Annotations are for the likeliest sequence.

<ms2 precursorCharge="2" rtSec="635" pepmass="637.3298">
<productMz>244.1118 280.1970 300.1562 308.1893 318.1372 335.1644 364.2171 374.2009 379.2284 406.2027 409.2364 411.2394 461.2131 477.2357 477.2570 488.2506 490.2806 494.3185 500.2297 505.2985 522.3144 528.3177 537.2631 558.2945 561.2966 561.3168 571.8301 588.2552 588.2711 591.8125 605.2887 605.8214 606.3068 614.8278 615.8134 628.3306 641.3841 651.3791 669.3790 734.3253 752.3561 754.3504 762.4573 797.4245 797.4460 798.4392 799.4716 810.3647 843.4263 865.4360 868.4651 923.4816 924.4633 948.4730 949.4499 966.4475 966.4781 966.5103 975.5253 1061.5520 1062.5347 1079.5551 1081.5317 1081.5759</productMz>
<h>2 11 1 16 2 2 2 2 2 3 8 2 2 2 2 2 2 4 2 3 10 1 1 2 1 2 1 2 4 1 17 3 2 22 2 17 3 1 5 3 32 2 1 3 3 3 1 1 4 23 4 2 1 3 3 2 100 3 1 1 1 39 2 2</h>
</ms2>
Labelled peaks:
605.29  y5
752.36  y6 +F
865.44  y7 +L
966.48  y8 +T
1079.56  y9 +L
669.38  b5
797.42  b6 +Q
868.47  b7 +A
588.26  y5-NH3
948.47  y8-H2O
949.45  y8-NH3
1061.55  y9-H2O
1062.53  y9-NH3
1081.53  b9-H2O
628.33  prec-H2O++
Top candidate: (cam)-HLTLFQAAC(cam)R
Estimated probability: 70%
Alternatives: H(cam)LTLFQAAC(cam)R - 20%
The doubt is over which residue is modified.
Protein match: Unconventional myosin-XVIIIa (Myo18a, Q9JMH9)
Position in protein: 1187-1196

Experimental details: Sample origin: Mus musculus. Sample conditions: method: nanoLC-MS/MS, timsTOF Pro. Protease used: trypsin.